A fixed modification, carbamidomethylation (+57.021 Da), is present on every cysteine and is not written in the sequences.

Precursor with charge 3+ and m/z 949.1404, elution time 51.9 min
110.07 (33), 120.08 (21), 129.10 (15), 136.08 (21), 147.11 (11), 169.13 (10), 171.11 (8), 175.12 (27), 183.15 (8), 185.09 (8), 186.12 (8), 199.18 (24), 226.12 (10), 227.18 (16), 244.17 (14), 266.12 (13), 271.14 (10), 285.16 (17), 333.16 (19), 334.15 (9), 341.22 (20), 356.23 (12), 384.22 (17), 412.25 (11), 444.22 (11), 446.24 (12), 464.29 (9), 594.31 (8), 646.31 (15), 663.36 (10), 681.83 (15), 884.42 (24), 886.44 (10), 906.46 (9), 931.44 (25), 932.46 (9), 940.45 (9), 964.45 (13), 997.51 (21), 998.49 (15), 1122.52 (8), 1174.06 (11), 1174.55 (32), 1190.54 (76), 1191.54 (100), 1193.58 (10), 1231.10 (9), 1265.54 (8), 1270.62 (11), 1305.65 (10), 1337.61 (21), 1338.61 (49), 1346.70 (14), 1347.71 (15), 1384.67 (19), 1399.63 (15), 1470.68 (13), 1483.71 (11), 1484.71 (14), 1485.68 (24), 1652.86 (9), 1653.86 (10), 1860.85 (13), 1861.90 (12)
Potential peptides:
#1 HQLINYHQEQAVNCLLGNVFYER, probability 90%
Modified residues: only the fixed ones; Calculated mass: 2844.3766 Da; Error: +8.0 ppm; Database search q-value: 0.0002; Protein: Glycogen debranching enzyme (AGL, A0AAA9SJD1); Location: 386-408; Order not fixed by the main ion series: H1-Q2, L3-H7, Q8-Q10, C14-L15, G17-E22
Ion assignments:
  110.07 immonium H
  120.08 immonium F
  136.08 immonium Y
  175.12 y1
  266.12 b2
  271.14 int. GNV
  285.16 int. AVN
  384.22 int. LGNV
  646.31 b10++
  681.83 b11++
  884.42 y7
  906.46 b7
  997.51 y8
  1270.62 y10
  1384.67 y11
Apparently also in the isolation window: IINAFFPEGEDQVNFR [z=2] - b2 227.18, b3 341.22, b4 412.25, y5 663.36, y8 964.45, y10 1190.54, y11 1337.61

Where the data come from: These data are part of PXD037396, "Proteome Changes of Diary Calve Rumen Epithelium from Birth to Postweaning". The sample was prepared from Bos taurus. The sample: strain: Holstein; material: rumen epithelium. Protease: trypsin. Acquired on Q Exactive HF with HCD.